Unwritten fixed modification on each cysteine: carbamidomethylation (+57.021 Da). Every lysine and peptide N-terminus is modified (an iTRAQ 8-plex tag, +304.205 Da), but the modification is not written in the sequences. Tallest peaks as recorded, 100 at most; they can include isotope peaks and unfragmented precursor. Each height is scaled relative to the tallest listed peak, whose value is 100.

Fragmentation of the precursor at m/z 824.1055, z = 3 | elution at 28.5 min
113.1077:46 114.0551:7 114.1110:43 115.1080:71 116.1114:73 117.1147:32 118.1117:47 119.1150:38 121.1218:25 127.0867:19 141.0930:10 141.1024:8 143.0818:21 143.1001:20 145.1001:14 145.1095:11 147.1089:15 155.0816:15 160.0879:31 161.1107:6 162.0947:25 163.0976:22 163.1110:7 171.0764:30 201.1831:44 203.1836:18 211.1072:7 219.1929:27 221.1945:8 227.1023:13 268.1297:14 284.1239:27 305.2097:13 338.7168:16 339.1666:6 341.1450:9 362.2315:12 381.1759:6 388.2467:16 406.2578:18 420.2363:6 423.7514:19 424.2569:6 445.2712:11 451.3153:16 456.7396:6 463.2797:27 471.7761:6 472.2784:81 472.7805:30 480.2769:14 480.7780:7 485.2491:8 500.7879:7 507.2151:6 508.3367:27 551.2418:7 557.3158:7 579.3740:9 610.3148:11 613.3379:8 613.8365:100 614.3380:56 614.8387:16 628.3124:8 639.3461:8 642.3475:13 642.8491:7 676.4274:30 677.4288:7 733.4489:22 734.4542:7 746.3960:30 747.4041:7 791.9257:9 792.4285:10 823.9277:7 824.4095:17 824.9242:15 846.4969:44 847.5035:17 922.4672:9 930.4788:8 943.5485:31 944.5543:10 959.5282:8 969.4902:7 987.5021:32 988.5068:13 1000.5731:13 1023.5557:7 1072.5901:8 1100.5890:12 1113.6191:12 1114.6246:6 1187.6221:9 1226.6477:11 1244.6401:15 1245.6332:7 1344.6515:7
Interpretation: TGP(ox)P(ox)GPSGISGP(ox)P(ox)GPP(ox)GPAGK, probability 0.75; else other, probability 0.25
Neutral mass: 2469.295 Da
Annotation: {"113.1077": "reporter ion", "114.1110": "reporter ion", "115.1080": "reporter ion", "116.1114": "reporter ion", "117.1147": "reporter ion", "118.1117": "reporter ion", "119.1150": "reporter ion", "121.1218": "reporter ion", "127.0867": "internal-GP-28", "143.0818": "internal-GP(ox)-28", "155.0816": "internal-GP", "171.0764": "internal-GP(ox)", "211.1072": "internal-PP(ox)", "227.1023": "internal-P(ox)P(ox)", "268.1297": "internal-P(ox)GP", "284.1239": "internal-GP(ox)P(ox)", "305.2097": "intact tag", "338.7168": "y4^2", "339.1666": "internal-P(ox)GPA", "341.1450": "internal-GP(ox)P(ox)G", "381.1759": "internal-P(ox)P(ox)GP", "406.2578": "b1", "423.7514": "y6^2", "424.2569": "y6^2 isotope", "445.2712": "b2-18", "451.3153": "y1", "463.2797": "b2", "472.2784": "y7^2", "472.7805": "y7^2 isotope", "500.7879": "y8^2", "508.3367": "y2", "551.2418": "internal-P(ox)P(ox)GPP(ox)G", "557.3158": "y9^2", "579.3740": "y3", "613.8365": "y10^2", "614.3380": "y10^2 isotope", "614.8387": "y10^2 2nd isotope", "642.3475": "y11^2", "642.8491": "y11^2 isotope", "676.4274": "y4", "677.4288": "y4 isotope", "733.4489": "y5", "734.4542": "y5 isotope", "746.3960": "b5", "747.4041": "b5 isotope", "846.4969": "y6", "847.5035": "y6 isotope", "930.4788": "b7", "943.5485": "y7", "944.5543": "y7 isotope", "969.4902": "b8-18", "987.5021": "b8", "988.5068": "b8 isotope", "1000.5731": "y8", "1072.5901": "a9", "1100.5890": "b9", "1113.6191": "y9", "1114.6246": "y9 isotope", "1187.6221": "b10", "1244.6401": "b11", "1245.6332": "b11 isotope"}

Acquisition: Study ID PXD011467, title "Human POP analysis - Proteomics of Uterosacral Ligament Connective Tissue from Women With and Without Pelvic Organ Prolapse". The sample was taken from Homo sapiens. Sample conditions: material: uterosacral ligament connective tissue. The peptides result from digestion with trypsin. Measurements were performed with Q Exactive as the instrument.